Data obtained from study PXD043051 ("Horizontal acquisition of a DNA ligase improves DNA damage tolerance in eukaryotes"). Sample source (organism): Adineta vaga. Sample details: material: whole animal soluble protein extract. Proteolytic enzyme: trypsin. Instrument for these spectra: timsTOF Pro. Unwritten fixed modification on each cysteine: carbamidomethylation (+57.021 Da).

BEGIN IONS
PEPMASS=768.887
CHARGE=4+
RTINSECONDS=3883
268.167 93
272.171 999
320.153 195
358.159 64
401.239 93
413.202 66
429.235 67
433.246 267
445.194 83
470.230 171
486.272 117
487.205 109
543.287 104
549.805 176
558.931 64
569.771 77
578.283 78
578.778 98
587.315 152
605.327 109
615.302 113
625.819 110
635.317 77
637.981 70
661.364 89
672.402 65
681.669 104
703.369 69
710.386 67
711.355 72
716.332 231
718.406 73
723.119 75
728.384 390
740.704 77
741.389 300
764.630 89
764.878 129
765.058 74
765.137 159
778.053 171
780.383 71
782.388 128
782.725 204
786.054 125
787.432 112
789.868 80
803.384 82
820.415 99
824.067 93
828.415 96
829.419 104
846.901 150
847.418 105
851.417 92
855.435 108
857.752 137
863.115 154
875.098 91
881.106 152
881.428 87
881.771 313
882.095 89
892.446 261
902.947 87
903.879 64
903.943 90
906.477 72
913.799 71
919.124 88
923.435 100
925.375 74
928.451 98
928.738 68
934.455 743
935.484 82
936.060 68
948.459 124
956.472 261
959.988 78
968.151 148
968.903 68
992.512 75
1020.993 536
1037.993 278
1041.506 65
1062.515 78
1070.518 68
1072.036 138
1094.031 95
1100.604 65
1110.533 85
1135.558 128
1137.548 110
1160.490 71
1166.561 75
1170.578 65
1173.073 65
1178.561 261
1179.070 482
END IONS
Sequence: EDIEKIPENSIILFHACAHNPTGVDPR
Confidence in the match: very strong, 99%
Next best: none
PTMs: only the fixed ones
Elemental formula: C134H210N38O43S
Theoretical neutral mass: 3071.5135 Da
Share of listed intensity explained: 34%
Bond coverage: 13 of 26
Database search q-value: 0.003
Observed mass: 3071.519 Da
Order taken from the database: E1-I3, P7-S10, H15-H19, P21-T22, V24-D25, P26-R27
Ion assignments:
| m/z | ion |
|---|---|
| 272.171 | y_2 |
| 358.159 | b_3 |
| 486.272 | y_4 |
| 487.205 | b_4 |
| 543.287 | y_5 |
| 569.771 | b_10-17^2 |
| 578.283 | b_10^2 |
| 615.302 | b_5 |
| 625.819 | b_11-18^2 |
| 711.355 | b_6-17 |
| 716.332 | y_13^2 |
| 728.384 | b_6 |
| 741.389 | y_7 |
| 764.630 | precursor-17^4 |
| 764.878 | precursor-17^4+i |
| 778.053 | b_20^3 |
| 782.388 | y_21^3 |
| 782.725 | y_21^3+i |
| 789.868 | y_14^2 |
| 855.435 | y_8 |
| 902.947 | y_16^2 |
| 934.455 | b_25^3 |
| 1137.548 | b_10-18 |
| 1166.561 | b_20^2 |
| 1173.073 | y_21^2 |